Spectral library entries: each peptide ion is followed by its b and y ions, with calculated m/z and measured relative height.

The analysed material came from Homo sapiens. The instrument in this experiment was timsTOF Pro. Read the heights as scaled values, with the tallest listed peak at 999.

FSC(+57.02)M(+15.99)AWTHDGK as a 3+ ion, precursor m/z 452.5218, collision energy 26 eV
    204.1343 | 500 "y2"
    319.1612 | 703 "y3"
    456.2201 | 999 "y4"
    519.2020 | 472 "b8++"
    557.2678 | 888 "y5"
    561.2288 | 657 "y9++"
    604.7448 | 620 "y10++"
    743.3471 | 453 "y6"
    814.3842 | 509 "y7"

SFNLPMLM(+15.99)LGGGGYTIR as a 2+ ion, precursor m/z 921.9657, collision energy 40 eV
    235.1077 | 604 "b2"
    288.2030 | 345 "y2"
    349.1506 | 999 "b3"
    389.2507 | 382 "y3"
    462.2347 | 641 "b4"
    552.3140 | 358 "y4"
    559.2875 | 284 "b5"
    609.3355 | 401 "y5"
    666.3569 | 561 "y6"
    690.3279 | 389 "b6"
    723.3784 | 500 "y7"
    780.3999 | 857 "y8"
    803.4120 | 296 "b7"
    893.4839 | 204 "y9"
    950.4474 | 148 "b8"
    1040.5193 | 247 "y10"
    1063.5315 | 333 "b9"
    1153.6034 | 68 "y11"
    1177.5745 | 62 "b11"
    1284.6439 | 142 "y12"
    1381.6967 | 222 "y13"
    1454.6807 | 130 "b14"
    1494.7808 | 259 "y14"

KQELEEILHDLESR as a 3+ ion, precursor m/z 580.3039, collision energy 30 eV
    257.1608 | 220 "b2"
    262.1510 | 305 "y2"
    378.6854 | 729 "y6++"
    379.1900 | 275 "b6++"
    386.2034 | 126 "b3"
    391.1936 | 246 "y3"
    435.2274 | 510 "y7++"
    435.7320 | 267 "b7++"
    491.7694 | 290 "y8++"
    492.2740 | 334 "b8++"
    499.2875 | 105 "b4"
    504.2776 | 457 "y4"
    556.2908 | 190 "y9++"
    560.8035 | 305 "b9++"
    618.3170 | 229 "b10++"
    619.3046 | 999 "y5"
    620.8120 | 237 "y10++"
    628.3301 | 67 "b5"
    677.3541 | 372 "y11++"
    739.3803 | 149 "b12++"
    741.8754 | 220 "y12++"
    756.3635 | 899 "y6"
    757.3727 | 431 "b6"
    805.9047 | 205 "y13++"
    869.4476 | 322 "y7"
    870.4567 | 360 "b7"
    982.5316 | 176 "y8"
    983.5408 | 267 "b8"
    1111.5742 | 179 "y9"
    1240.6168 | 149 "y10"
    1482.7434 | 211 "y12"

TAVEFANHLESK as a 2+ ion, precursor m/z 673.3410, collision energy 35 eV
    234.1448 | 999 "y2"
    401.2031 | 228 "b4"
    548.2715 | 590 "b5"
    613.3304 | 590 "y5"
    727.3734 | 457 "y6"
    798.4105 | 371 "y7"
    870.4105 | 457 "b8"
    945.4789 | 457 "y8"
    1074.5215 | 266 "y9"
    1112.5371 | 438 "b10"

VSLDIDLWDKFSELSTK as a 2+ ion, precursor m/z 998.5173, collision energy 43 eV
    248.1605 | 999 "y2"
    335.1925 | 309 "y3"
    415.2187 | 527 "b4"
    448.2766 | 509 "y4"
    528.3028 | 472 "b5"
    577.3192 | 554 "y5"
    643.3297 | 527 "b6"
    664.3512 | 618 "y6"
    756.4138 | 372 "b7"
    811.4196 | 100 "y7"
    939.5146 | 427 "y8"
    942.4931 | 91 "b8"
    1054.5415 | 381 "y9"
    1240.6208 | 118 "y10"
    1353.7048 | 91 "y11"

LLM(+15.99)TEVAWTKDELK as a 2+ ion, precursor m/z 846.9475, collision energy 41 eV
    227.1754 | 131 "b2"
    260.1969 | 676 "y2"
    374.2108 | 706 "b3"
    389.2395 | 474 "y3"
    475.2585 | 363 "b4"
    504.2664 | 303 "y4"
    604.3011 | 959 "b5"
    632.3614 | 252 "y5"
    703.3695 | 555 "b6"
    733.4091 | 999 "y6"
    774.4066 | 424 "b7"
    919.4883 | 404 "y7"
    990.5255 | 706 "y8"
    1089.5939 | 616 "y9"
    1218.6365 | 262 "y10"
    1319.6842 | 293 "y11"
    1433.6981 | 131 "b12"

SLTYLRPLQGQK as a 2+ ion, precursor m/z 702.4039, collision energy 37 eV
    275.1714 | 206 "y2"
    302.1711 | 940 "b3"
    332.1928 | 764 "y3"
    460.2514 | 925 "y4"
    573.3355 | 720 "y5"
    578.3184 | 617 "b5"
    670.3882 | 881 "y6"
    734.4196 | 896 "b6"
    826.4894 | 999 "y7"
    831.4723 | 793 "b7"
    939.5734 | 984 "y8"
    944.5564 | 646 "b8"
    1072.6150 | 984 "b9"
    1102.6367 | 294 "y9"
    1129.6365 | 602 "b10"
    1203.6844 | 353 "y10"
    1257.6949 | 323 "b11"

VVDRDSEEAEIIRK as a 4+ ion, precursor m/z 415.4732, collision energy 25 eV
    303.2139 | 141 "y2"
    314.1711 | 322 "b3"
    416.2980 | 772 "y3"
    529.3820 | 354 "y4"
    658.4246 | 999 "y5"
    672.3311 | 177 "b6"
    673.3572 | 300 "y11++"
    729.4617 | 322 "y6"
    730.8706 | 241 "y12++"
    801.3737 | 309 "b7"
    858.5043 | 386 "y7"